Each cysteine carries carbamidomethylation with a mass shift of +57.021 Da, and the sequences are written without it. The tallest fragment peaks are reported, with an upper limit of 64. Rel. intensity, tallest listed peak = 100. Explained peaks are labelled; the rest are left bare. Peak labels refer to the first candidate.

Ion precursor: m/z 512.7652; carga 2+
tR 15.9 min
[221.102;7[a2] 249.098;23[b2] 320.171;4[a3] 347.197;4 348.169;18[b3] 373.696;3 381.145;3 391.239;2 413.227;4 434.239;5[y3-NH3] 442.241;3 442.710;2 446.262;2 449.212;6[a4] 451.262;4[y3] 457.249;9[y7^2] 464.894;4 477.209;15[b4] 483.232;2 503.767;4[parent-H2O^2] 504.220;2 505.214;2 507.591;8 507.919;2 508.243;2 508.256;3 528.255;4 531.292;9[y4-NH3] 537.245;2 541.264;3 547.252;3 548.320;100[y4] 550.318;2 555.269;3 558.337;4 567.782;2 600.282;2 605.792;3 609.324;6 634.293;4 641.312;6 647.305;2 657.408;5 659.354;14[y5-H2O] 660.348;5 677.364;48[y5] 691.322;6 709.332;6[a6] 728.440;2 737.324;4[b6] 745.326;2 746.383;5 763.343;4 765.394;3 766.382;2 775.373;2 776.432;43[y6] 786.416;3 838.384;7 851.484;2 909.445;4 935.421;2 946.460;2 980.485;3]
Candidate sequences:
1. (-18.01)-EHVEPYIR (toss-up)
2. (-18.01)-EHVEPYLR (long shot)
Observed mass: 1023.516 Da

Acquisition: The sample was obtained from Adineta vaga. Sample conditions: material: whole animal soluble protein extract. For digestion, trypsin was used. Measured on timsTOF Pro.